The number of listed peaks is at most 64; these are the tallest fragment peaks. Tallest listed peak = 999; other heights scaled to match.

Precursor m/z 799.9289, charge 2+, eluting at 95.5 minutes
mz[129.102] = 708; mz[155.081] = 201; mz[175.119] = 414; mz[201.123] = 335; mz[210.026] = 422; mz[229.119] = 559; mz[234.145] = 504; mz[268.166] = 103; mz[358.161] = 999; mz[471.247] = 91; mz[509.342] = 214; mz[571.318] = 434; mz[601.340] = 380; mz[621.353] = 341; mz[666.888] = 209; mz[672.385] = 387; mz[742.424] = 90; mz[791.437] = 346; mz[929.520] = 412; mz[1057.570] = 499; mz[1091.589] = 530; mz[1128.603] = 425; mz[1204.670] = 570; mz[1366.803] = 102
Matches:
- DLELAQEKAGQQLR	99%
PTMs: none; Calculated monoisotopic mass: 1597.8424 Da; Bonds covered: 9 of 13
Ions assigned:
- y1, 175.12
- a2, 201.12
- b2, 229.12
- b3, 358.16
- b4, 471.25
- y5, 601.34
- y11²⁺, 621.35
- y6, 672.39
- y13²⁺, 742.42
- y8, 929.52
- y9, 1057.57
- y10, 1128.60

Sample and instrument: The sample analysed here came from Pseudomonas putida KT2440. Recorded for this sample: strain: PaW85 (KT2440 isogenic); material: whole cells; genotype: wild type; medium: M9 glucose + casamino acids; time: mid-log phase. Protease used: trypsin. The instrument used was LTQ Orbitrap XL.